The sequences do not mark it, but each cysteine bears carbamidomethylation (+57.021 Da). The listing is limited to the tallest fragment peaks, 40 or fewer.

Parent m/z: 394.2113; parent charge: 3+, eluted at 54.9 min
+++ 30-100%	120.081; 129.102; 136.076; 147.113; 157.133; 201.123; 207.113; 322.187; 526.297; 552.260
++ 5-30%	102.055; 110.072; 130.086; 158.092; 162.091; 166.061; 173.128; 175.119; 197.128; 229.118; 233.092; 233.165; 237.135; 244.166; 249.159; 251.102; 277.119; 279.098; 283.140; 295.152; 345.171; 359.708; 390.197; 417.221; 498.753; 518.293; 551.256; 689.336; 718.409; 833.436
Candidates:
- ALYN[Deamidated]SIKNEK, probability 99%
Precursor error: -1.3 ppm; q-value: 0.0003; Protein match: PH and SEC7 domain-containing protein 3 (PSD3, Q9NYI0); Species: Homo sapiens; Observed mass: 1179.612 Da; Order not fixed by the main ion series: A1-L2, S5-I6, N8-E9
Matched peaks:
147.113: y1+ +K
390.197: y3+ +NE
518.293: y4+ +K
718.409: y6+ +SI
359.708: y6++
833.436: y7+ +N[Deamidated]
417.221: y7++
498.753: y8++ +Y
129.102: y1-H2O+
130.086: y1-NH3+
157.133: a2+
102.055: Imm-E
136.076: Imm-Y

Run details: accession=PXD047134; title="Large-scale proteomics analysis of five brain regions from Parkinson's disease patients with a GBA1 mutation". In terms of species, the sample is from Homo sapiens. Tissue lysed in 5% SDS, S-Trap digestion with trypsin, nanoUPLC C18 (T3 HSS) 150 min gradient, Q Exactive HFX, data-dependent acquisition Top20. Sample details: material: brain tissue; clinical group: idiopathic Parkinson's disease. Digestion protease: trypsin. The method of fragmentation was HCD.